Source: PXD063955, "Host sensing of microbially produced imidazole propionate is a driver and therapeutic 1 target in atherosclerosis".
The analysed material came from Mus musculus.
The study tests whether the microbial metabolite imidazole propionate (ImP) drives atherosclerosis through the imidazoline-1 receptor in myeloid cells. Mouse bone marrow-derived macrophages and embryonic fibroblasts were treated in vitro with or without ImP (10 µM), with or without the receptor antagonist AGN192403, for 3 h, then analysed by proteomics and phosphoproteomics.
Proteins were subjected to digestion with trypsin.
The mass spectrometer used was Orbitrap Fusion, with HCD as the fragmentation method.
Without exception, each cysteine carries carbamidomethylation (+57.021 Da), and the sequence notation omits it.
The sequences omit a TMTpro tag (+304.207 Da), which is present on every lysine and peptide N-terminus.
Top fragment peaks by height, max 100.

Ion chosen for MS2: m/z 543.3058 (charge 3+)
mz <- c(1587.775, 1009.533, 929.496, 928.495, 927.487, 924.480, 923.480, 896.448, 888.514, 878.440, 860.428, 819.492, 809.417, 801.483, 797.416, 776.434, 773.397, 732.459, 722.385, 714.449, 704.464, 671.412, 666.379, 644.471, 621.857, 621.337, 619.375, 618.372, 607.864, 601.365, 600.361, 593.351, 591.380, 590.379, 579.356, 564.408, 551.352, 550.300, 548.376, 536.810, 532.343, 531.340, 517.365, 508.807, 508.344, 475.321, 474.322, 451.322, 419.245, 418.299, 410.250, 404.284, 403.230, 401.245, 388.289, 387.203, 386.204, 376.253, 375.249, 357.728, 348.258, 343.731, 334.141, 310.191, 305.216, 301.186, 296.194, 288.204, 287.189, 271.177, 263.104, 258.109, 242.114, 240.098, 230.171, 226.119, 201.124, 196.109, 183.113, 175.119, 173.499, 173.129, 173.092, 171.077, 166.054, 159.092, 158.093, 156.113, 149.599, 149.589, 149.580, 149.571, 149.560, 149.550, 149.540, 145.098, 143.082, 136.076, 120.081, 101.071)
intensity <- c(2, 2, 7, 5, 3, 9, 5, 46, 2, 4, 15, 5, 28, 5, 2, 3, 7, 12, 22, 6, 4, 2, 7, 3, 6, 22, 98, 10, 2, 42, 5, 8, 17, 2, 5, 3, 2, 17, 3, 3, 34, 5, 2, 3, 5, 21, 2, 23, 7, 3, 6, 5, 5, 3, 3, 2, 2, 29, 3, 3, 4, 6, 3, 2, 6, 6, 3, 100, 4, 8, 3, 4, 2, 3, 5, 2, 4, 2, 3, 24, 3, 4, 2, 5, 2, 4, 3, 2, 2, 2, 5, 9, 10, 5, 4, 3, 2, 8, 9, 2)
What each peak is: 175.119: y1 +R | 288.204: y2 +I | 403.230: y3 +D | 550.300: y4 +F | 621.337: y5 +A | 722.385: y6 +T | 809.417: y7 +S | 896.448: y8 +S | 1009.533: y9 +I | 376.253: b1 +A | 475.321: b2 +V | 532.343: b3 +G | 619.375: b4 +S | 732.459: b5 +I | 819.492: b6 +S | 158.093: y1-NH3 | 271.177: y2-NH3 | 386.204: y3-NH3 | 878.440: y8-H2O | 601.365: b4-H2O | 714.449: b5-H2O | 801.483: b6-H2O | 888.514: b7-H2O | 348.258: a1 | 591.380: a4 | 704.464: a5 | 145.098: int. TA-CO | 173.092: int. TA | 173.129: int. SI-CO | 183.113: int. SI-H2O | 201.124: int. SI | 263.104: int. FD | 334.141: int. AFD | 120.081: immonium F | 305.216: cleaved tag
Hits:
1) AVGSISSTAFDIR [almost certain]
Chemical formula: C65[13C]7H119N17[15N]2O23; Theoretical neutral mass: 1626.8902 Da; Precursor mass error: +3.3 ppm; Matched intensity: 66%; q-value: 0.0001; Source protein: Clustered mitochondria protein homolog (Cluh, Q5SW19); Neutral mass: 1626.896 Da